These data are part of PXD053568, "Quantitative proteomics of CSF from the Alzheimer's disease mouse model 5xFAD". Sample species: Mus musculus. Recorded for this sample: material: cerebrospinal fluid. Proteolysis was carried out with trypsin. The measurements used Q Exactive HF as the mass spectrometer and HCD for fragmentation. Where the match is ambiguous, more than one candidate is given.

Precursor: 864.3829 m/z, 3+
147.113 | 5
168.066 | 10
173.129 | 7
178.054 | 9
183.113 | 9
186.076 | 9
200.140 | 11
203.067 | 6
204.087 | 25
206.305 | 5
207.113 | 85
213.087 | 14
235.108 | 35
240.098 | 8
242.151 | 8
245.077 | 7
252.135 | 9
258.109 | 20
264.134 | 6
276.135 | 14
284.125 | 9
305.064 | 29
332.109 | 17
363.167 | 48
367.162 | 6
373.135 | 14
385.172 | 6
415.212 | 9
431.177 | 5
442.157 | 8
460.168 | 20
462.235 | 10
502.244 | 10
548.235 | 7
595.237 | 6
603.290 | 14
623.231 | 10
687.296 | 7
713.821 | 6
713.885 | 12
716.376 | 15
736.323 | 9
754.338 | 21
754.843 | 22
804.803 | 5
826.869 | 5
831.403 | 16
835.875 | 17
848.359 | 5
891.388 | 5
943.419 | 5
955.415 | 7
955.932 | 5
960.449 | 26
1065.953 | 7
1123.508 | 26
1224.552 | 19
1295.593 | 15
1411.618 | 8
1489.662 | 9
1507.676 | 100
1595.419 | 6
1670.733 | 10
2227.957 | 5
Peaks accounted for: y(1) 147.113, internal-SD 203.067, a(2) 207.113, internal-PD 213.087, b(2) 235.108, internal-EQ-H2O 240.098, internal-DE 245.077, internal-EQ 258.109, internal-FQ 276.135, internal-PDA 284.125, internal-SDE 332.109, b(3) 363.167, internal-DEQ 373.135, internal-PDAT 385.172, y(3) 415.212, internal-VSDE 431.177, internal-SDEQ 460.168, b(4) 462.235, y(4) 502.244, internal-PDATY 548.235, y(5) 603.290, y(6) 716.376, y(13)^2 754.338, y(13)^2 M+1 754.843, y(14)-H2O^2 826.869, y(7) 831.403, y(14)^2 835.875, y(15)-NH3^2 891.388, y(8)-NH3 943.419, y(16)-H2O^2 955.415, y(8) 960.449, y(9) 1123.508, y(10) 1224.552, y(11) 1295.593, y(13)-H2O 1489.662, y(13) 1507.676, y(14) 1670.733
Rank 1: SFQVSDEQYPDATYEDLTSHMK
Estimated probability: 0.99
PTMs: none; Formula: C112H163N27O42S; Theoretical neutral mass: 2590.1170 Da; Precursor mass error: +3.8 ppm; Protein: Spp1 protein (Spp1, Q66JX3); Species: Mus musculus; Order taken from the database: S1-F2, S5-Q8, P10-D11, H20-M21